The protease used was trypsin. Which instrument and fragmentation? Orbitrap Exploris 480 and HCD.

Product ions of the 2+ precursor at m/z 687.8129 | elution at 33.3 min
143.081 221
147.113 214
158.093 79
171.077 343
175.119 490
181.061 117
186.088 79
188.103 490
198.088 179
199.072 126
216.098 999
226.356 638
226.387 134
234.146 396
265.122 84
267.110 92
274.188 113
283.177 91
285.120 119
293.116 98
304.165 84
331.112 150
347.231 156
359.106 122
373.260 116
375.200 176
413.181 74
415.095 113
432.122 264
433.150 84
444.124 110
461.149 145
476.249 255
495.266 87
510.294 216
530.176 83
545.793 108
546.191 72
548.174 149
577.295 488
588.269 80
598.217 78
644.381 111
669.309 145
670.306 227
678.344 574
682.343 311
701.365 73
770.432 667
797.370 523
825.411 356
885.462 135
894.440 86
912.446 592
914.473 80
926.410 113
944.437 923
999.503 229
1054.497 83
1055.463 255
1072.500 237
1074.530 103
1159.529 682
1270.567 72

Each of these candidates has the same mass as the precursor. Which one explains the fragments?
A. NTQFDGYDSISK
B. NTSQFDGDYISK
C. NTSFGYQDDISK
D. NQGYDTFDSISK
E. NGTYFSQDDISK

B. Matched b and y ions per candidate: 5 for A, 10 for B, 6 for C, 4 for D and 3 for E.

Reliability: 0.99
Assigned peaks: y1+ (147.113), a2+ (188.103), b2-H2O+ (198.088), b2-NH3+ (199.072), b2+ (216.098), y2+ (234.146), b3-H2O+ (285.120), y3+ (347.231), b4-H2O+ (413.181), y4+ (510.294), y6+ (682.343), y7+ (797.370), y8+ (944.437), y9-H2O+ (1054.497), y9-NH3+ (1055.463), y9+ (1072.500), y10+ (1159.529)
Probably co-isolated: GTSQNDPNWVVR (2+, m/z 686.83): y1+ (175.119), y2+ (274.188), y3+ (373.260), y6+ (770.432), y7+ (885.462), y8+ (999.503)